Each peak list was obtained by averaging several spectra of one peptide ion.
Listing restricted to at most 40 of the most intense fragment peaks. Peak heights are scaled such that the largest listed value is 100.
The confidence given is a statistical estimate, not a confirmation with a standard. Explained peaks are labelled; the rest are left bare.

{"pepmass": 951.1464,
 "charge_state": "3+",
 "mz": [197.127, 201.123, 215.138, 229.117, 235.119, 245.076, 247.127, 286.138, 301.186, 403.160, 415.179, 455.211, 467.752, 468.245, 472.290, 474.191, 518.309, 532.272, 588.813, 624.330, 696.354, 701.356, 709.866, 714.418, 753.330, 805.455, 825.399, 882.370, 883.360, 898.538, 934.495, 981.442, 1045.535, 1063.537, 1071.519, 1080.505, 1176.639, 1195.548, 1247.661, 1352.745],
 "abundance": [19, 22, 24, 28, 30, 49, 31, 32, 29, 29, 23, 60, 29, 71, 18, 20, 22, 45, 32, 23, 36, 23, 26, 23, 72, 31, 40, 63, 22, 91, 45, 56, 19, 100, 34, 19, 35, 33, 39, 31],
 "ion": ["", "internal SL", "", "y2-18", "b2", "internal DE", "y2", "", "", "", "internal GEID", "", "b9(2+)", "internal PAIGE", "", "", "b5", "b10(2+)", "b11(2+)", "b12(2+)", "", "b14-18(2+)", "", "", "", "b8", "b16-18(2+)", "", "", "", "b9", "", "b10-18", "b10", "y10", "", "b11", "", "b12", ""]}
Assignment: HPLAVSSLEELAN(deam)GTFLPAIGEIDELD, probability 0.90
Elemental formula: C127H199N29O45
Monoisotopic mass: 2850.4175 Da
Matched intensity: 52%
Cleavages seen: 9 of 26
Source protein: 2-oxoglutarate dehydrogenase E1 component (sucA, P0AFG3)
Location: 784-810
Residues whose order the peaks leave open: H1-P2, L3-V5, S6-L8, N13-L17, P18-E25, L26-D27

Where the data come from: The sample was obtained from Escherichia coli. The fragments were produced by HCD.